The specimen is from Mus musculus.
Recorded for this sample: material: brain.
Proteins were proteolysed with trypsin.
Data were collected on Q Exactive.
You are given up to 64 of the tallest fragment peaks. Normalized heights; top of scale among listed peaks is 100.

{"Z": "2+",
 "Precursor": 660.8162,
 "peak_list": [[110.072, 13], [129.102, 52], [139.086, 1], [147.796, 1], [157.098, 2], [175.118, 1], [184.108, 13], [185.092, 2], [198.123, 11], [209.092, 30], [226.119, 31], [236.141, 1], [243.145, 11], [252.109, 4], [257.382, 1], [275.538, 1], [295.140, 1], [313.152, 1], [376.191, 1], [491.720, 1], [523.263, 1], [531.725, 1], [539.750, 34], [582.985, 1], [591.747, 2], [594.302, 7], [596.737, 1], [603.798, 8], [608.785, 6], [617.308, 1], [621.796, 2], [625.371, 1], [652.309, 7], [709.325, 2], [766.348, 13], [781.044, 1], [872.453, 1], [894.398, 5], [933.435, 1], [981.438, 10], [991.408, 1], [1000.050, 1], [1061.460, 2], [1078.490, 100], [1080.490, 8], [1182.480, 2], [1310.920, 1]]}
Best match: NKPSQGDAFNSR (confidence 99%)
Modifications: none
Chemical formula: C54H85N19O20
Backbone bonds with an ion: 10 of 11
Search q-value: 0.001
Protein: S phase cyclin A-associated protein in the ER (Scaper, F8VQ70)
Position in protein: 1086-1097
Organism: Mus musculus
Order taken from the database: N10-S11
Peak identities: 175.12 is y1 +R, 376.19 is y3 +NS, 523.26 is y4 +F, 594.30 is y5 +A, 709.33 is y6 +D, 766.35 is y7 +G, 894.40 is y8 +Q, 981.44 is y9 +S, 1078.49 is y10 +P, 539.75 is y10^2+, 603.80 is y11^2+ +K, 243.15 is b2 +NK, 1061.46 is y10-17, 226.12 is b2-17, 652.31 is precursor-17^2+, 157.10 is int PS-28, 185.09 is int PS, 295.14 is int PSQ-18, 313.15 is int PSQ